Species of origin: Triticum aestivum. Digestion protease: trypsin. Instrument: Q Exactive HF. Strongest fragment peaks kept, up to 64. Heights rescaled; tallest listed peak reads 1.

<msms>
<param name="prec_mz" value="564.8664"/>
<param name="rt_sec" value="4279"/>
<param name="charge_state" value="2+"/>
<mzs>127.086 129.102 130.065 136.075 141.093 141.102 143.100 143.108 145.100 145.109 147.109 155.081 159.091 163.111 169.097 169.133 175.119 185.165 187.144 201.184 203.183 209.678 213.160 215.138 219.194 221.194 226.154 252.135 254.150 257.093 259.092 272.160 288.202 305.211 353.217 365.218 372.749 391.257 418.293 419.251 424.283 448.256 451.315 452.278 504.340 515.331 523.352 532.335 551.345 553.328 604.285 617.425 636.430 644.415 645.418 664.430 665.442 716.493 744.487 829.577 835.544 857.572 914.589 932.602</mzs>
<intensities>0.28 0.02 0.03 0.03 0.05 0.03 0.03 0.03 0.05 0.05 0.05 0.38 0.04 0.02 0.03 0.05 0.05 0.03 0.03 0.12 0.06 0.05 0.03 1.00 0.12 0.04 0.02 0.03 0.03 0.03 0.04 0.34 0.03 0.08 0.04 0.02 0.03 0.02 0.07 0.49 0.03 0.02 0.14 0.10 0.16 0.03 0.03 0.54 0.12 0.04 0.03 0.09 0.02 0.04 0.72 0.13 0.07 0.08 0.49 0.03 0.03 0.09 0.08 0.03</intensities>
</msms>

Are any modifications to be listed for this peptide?
Yes, report an iTRAQ 8-plex tag on the N-terminus.

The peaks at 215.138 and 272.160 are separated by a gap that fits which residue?
The gap is 57.022, which matches glycine (G), residue mass 57.021.

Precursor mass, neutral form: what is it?
Take the m/z, subtract 1.00728, multiply what remains by 2, and you get 1127.718 Da.

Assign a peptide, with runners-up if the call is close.
  [iTRAQ8plex]-NILVIGPV: 98%

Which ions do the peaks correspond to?
  215.138 y(2)
  645.418 b(3)
  532.335 b(2)
  419.251 b(1)
  744.487 b(4)
  155.081 internal GP
  272.160 y(3)
  127.086 internal GP-CO
  504.340 a(2)
  857.572 b(5)
  617.425 a(3)
  305.211 whole tag
  914.589 b(6)
  716.493 a(4)
  185.165 internal LV-CO
  254.150 y(3)-H2O
  213.160 internal LV
  829.577 a(5)
  391.257 a(1)